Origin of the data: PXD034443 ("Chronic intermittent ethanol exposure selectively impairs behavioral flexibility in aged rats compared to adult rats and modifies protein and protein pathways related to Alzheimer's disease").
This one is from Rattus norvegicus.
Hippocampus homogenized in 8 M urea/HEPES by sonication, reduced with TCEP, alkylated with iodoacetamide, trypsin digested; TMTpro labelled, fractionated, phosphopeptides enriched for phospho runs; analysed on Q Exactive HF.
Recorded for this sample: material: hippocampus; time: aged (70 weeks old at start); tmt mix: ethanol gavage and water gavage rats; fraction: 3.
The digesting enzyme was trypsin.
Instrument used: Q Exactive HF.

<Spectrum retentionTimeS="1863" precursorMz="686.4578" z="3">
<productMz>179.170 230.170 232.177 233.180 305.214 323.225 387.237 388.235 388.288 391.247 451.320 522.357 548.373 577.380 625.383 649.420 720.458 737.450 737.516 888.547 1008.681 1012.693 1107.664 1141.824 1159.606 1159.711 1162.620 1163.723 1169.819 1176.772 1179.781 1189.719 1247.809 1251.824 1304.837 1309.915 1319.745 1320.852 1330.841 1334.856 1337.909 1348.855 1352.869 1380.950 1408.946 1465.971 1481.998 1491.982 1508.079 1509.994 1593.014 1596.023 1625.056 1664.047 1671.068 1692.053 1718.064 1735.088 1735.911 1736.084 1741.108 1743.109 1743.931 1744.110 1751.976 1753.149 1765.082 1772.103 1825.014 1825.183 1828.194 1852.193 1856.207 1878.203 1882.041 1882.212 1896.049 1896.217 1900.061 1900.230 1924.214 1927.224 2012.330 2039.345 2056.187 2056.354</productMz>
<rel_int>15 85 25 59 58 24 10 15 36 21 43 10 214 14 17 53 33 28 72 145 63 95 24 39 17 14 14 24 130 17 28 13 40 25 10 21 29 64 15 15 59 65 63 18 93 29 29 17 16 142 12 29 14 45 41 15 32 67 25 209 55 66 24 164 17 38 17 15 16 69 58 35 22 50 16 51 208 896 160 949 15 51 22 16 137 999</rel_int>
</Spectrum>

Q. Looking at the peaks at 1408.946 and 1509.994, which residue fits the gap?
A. The separation is 101.048, consistent with threonine (T) at residue mass 101.048.

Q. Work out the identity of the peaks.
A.
  451.320 y1
  548.373 y2
  649.420 y3
  720.458 y4
  888.547 y6
  1320.852 y7
  737.516 b1
  1169.819 b2
  1337.909 b4
  1408.946 b5
  1509.994 b6
  1491.982 b6-H2O
  1141.824 a2
  1309.915 a4
  1380.950 a5
  1481.998 a6
  305.214 cleaved tag

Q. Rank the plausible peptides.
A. (+304.21)-K(+304.21)K(+304.21)PAATPK(+304.21), secure